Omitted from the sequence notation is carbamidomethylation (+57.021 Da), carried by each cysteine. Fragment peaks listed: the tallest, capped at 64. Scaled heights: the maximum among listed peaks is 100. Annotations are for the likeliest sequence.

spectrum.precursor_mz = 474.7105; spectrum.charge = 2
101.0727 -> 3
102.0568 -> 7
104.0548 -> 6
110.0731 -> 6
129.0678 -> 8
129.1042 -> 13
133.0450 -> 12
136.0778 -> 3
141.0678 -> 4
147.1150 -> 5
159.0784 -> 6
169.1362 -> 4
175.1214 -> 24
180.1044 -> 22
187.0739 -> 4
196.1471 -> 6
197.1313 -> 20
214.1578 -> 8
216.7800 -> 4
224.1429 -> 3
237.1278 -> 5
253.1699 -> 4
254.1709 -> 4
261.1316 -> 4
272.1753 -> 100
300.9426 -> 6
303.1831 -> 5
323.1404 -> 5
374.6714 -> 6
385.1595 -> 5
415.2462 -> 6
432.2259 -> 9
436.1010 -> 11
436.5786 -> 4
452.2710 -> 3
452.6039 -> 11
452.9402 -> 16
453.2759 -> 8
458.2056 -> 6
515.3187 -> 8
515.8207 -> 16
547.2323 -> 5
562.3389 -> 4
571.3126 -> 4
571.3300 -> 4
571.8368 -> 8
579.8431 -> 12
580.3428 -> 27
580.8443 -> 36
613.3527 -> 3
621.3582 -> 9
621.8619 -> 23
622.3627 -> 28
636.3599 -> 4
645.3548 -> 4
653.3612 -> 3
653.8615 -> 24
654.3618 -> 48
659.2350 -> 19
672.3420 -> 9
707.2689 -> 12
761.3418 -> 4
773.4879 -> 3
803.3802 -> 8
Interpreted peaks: 175.1214: y(1) | 272.1753: y(2) | 547.2323: y(4) | 707.2689: y(5) | 224.1429: b(2)-H2O | 385.1595: b(3)-NH3 | 659.2350: b(5)-H2O | 101.0727: a(1) | 214.1578: a(2)
Match: QICCDPR
Estimated confidence: 0.99
Modified residues: only the fixed ones
Elemental formula: C36H61N13O13S2
Calculated mass: 947.3953 Da
Error: +11.7 ppm
Intensity explained: 25%
Cleavages seen: 4 of 6
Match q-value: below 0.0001
Stretches of unproven order: Q1-I2, C4-D5

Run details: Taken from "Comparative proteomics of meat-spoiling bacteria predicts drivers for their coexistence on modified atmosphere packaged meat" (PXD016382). Sample conditions: material: bacterial cells; medium: meat simulation medium; time: exponential growth phase. The protease here was trypsin. Instrument: Q Exactive HF-X (fragmentation by HCD).